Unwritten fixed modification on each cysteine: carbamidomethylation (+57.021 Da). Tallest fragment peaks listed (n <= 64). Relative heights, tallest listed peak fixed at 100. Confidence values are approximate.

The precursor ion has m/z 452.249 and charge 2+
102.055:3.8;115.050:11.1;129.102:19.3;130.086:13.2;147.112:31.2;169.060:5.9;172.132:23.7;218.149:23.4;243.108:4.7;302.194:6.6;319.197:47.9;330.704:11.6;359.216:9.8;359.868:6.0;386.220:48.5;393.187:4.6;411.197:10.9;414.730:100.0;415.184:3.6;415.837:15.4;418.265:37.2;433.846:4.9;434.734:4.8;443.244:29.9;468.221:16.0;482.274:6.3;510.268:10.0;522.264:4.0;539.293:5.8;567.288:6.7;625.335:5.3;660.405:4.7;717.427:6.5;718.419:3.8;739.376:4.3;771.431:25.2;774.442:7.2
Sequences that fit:
1. EGGK(+114.04)VTAK	0.99
Modified residues: a diglycine remnant of ubiquitin on K4; Theoretical neutral mass: 902.4821 Da; Intensity explained: 50%; Bonds covered: 7 of 7; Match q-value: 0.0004
Labelled peaks:
102.055:3.8 [a1];115.050:11.1 [internal GG];129.102:19.3 [y1-18];130.086:13.2 [y1-17];147.112:31.2 [y1];169.060:5.9 [b2-18];172.132:23.7 [?];218.149:23.4 [y2];243.108:4.7 [?];302.194:6.6 [?];319.197:47.9 [y3];330.704:11.6 [y5^2+];359.216:9.8 [y6^2+];359.868:6.0 [?];386.220:48.5 [?];393.187:4.6 [?];411.197:10.9 [?];414.730:100.0 [?];415.184:3.6 [?];415.837:15.4 [?];418.265:37.2 [y4];433.846:4.9 [?];434.734:4.8 [?];443.244:29.9 [parent-18^2+];468.221:16.0 [b4-18];482.274:6.3 [?];510.268:10.0 [?];522.264:4.0 [?];539.293:5.8 [?];567.288:6.7 [b5-18];625.335:5.3 [?];660.405:4.7 [y5];717.427:6.5 [y6];718.419:3.8 [?];739.376:4.3 [b7-18];771.431:25.2 [?];774.442:7.2 [y7]

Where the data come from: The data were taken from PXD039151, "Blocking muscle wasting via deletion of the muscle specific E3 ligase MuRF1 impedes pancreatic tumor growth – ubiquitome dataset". Species of origin: Mus musculus. The study asks whether the muscle-specific E3 ubiquitin ligase MuRF1 is required for muscle wasting caused by pancreatic cancer. Wild-type and MuRF1 knockout mice received orthotopic KPC pancreatic tumor cells or saline (sham), and tibialis anterior muscles were collected over tumor progression. This dataset covers the ubiquitinome, measured on pooled muscle samples per group. Recorded for this sample: material: tibialis anterior muscle (pooled); extract: diGly (K-ε-GG) ubiquitin remnant peptide enrichment. Digestion of the proteins employed trypsin. The instrument was Orbitrap Fusion Lumos, and the fragmentation method was HCD.